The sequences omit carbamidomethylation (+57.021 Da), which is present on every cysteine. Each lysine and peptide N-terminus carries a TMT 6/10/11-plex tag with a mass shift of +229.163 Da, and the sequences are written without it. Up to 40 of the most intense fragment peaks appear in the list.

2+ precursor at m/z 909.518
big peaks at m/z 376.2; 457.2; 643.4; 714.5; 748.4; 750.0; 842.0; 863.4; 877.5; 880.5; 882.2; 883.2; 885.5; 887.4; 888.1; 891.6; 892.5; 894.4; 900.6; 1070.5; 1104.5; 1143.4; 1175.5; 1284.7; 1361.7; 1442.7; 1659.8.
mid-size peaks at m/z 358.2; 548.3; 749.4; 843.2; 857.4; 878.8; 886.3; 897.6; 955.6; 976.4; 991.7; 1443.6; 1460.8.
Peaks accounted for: 1070.5 (b8) | 900.6 (prec-H2O++) | 1442.7 (b12) | 376.2 (y1) | 748.4 (y5) | 1361.7 (y11) | 863.4 (y6) | 1175.5 (y10) | 457.2 (b2) | 714.5 (b4) | 1104.5 (y9) | 643.4 (b3) | 955.6 (b7) | 358.2 (b1) | 1460.8 (y12) | 548.3 (y3) | 1443.6 (b12 isotope) | 976.4 (y7) | 749.4 (y5 isotope)
Rank 1: QVWAGAIDTVGDK (0.99)
PTMs: only the fixed ones; Molecular formula: C76[13C]8H134N18[15N]2O24; Calculated monoisotopic mass: 1817.0089 Da; Explained intensity: 46%; Cleavages seen: 9 of 12; Protein: Probable acrylyl-CoA reductase AcuI (acuI, P26646)

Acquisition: Derived from Escherichia coli. Conditions of this sample: strain: DH5-alpha; material: cell lysate digest; medium: LB broth. Cleaved with trypsin. Fragmentation was carried out by CID, with Orbitrap Fusion as the instrument. Fragment m/z values are accurate only to about 0.5.